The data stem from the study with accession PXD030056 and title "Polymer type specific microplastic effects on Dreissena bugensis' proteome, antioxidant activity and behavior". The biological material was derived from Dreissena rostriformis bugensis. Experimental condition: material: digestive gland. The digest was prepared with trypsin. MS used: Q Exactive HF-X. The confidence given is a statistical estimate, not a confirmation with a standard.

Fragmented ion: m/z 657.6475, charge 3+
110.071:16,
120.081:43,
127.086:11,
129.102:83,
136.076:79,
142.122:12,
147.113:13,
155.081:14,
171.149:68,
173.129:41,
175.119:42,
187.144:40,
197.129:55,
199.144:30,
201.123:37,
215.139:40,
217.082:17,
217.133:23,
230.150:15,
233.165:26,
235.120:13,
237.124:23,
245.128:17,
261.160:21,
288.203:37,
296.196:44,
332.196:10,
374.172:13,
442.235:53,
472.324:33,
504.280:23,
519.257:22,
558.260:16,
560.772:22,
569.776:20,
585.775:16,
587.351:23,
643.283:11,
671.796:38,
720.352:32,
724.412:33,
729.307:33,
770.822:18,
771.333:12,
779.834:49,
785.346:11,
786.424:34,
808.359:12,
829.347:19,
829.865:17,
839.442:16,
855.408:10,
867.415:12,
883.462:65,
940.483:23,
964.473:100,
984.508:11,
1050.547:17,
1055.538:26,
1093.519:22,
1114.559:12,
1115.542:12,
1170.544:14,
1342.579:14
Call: ITVVTDGDDDTDHDALLR
P(correct): 99%
Mods: none
Molecular formula: C81H131N23O34
Monoisotopic mass: 1969.9229 Da
Precursor mass error: -1.1 ppm
Explained intensity: 35%
Cleavages seen: 13 of 17
Precursor neutral mass: 1969.921 Da
Residues whose order the peaks leave open: I1-T2, A15-L16
Marked peaks: imm. H (110.07); y1 (175.12); a2 (187.14); b2-H2O (197.13); b2 (215.14); y2 (288.20); b3-H2O (296.20); y4 (472.32); y9-H2O++ (519.26); y10++ (585.78); y5 (587.35); y11++ (643.28); y12++ (671.80); y6 (724.41); y13++ (729.31); y14-H2O++ (770.82); y14++ (779.83); y7 (839.44); y8 (940.48); y10 (1170.54); y12 (1342.58)